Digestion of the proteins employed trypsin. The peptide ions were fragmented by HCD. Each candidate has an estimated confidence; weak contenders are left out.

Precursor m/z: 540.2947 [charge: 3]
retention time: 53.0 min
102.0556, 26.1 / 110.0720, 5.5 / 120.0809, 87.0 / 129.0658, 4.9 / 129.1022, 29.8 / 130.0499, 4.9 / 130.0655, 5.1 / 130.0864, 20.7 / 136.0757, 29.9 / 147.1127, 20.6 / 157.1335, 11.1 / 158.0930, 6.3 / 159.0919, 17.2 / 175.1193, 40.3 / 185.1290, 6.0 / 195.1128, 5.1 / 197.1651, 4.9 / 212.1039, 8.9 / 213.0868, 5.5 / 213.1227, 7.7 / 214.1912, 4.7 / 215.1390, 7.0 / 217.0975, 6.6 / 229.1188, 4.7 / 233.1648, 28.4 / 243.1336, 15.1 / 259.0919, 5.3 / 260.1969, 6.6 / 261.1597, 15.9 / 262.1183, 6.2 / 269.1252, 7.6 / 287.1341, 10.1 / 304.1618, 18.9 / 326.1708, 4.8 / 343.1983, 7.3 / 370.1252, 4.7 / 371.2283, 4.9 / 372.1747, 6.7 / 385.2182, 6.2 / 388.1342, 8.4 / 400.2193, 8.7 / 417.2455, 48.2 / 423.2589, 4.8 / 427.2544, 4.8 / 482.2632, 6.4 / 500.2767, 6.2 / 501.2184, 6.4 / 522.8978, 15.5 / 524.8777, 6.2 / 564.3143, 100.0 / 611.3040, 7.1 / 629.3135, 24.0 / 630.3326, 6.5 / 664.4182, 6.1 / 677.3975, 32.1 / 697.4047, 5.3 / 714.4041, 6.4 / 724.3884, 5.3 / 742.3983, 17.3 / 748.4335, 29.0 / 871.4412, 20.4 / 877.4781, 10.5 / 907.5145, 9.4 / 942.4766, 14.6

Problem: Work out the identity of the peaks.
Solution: {"175.12": "y1 +R", "304.16": "y2 +E", "417.25": "y3 +L", "564.31": "y4 +F", "677.40": "y5 +L", "748.43": "y6 +A", "877.48": "y7 +E", "371.23": "b3 +KIE", "500.28": "b4 +E", "629.31": "b5 +E", "742.40": "b6 +L", "871.44": "b7 +E", "942.48": "b8 +A", "158.09": "y1-NH3", "287.13": "y2-NH3", "400.22": "y3-NH3", "482.26": "b4-H2O", "611.30": "b5-H2O", "724.39": "b6-H2O", "214.19": "a2", "714.40": "a6", "157.13": "AL-CO internal", "185.13": "AL internal", "215.14": "IE-CO internal", "233.16": "LF-CO internal", "243.13": "IE internal", "259.09": "EE internal", "261.16": "LF internal", "370.13": "EEE-H2O internal", "372.17": "IEE internal", "388.13": "EEE internal", "427.25": "LEAL internal", "501.22": "IEEE internal", "102.06": "immonium E", "120.08": "immonium F"}

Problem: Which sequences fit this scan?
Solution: KIEEELEALFLER, probability 99%

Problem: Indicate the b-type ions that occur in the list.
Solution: b3, b4, b5, b6, b7 and b8.

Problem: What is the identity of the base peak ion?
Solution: What appears at m/z 564.3143 is y4, namely the last 4 residues (FLER), charge 1+.

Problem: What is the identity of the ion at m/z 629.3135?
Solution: m/z 629.3135 is b5: the first 5 residues (KIEEE), charge 1+.

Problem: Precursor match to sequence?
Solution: Against the calculated m/z of 540.2944, the error is +0.5 ppm.